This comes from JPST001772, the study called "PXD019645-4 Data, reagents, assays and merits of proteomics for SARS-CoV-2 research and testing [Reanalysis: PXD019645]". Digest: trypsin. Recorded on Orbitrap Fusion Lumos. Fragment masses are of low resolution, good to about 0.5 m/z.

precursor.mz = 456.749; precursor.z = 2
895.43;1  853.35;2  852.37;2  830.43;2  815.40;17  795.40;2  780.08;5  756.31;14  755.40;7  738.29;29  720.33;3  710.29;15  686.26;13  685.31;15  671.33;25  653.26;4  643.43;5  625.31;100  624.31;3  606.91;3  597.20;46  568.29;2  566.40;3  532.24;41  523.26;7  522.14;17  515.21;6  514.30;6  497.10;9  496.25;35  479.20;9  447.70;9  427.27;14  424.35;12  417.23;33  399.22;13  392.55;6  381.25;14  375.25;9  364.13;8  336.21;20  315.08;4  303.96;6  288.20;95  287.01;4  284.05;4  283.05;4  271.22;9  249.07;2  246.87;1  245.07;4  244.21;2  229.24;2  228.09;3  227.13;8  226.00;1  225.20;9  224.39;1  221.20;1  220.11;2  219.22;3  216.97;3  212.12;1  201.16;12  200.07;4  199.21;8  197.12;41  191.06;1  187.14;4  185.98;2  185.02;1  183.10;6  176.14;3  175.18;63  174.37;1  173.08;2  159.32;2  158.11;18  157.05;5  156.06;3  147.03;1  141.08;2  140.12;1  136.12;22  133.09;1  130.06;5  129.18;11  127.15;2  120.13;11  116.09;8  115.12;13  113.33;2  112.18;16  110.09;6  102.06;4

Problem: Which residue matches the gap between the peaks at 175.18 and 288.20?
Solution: The interval measures 113.02 and matches leucine or isoleucine (L/I), residue mass 113.08.

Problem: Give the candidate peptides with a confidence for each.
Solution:
1. [-17.0265]-QLRDELR, confident

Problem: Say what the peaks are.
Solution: 112.18: b1 | 157.05: y1-18 | 158.11: y1-17 | 175.18: y1 | 197.12: a2 | 225.20: b2 | 271.22: y2-17 | 288.20: y2 | 364.13: b3-17 | 381.25: b3 | 399.22: y3-18 | 417.23: y3 | 447.70: precursor-18^2 | 479.20: b4-17 | 496.25: b4 | 497.10: b4 iso1 | 514.30: y4-18 | 515.21: y4-17 | 532.24: y4 | 625.31: b5 | 671.33: y5-17 | 720.33: b6-18 | 738.29: b6

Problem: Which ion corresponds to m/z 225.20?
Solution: m/z 225.20, ion b2, the first 2 residues (QL), charge 1+.

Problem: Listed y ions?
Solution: y1, y2, y3 and y4.

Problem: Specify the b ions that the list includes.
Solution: b1, b2, b3, b4, b5 and b6.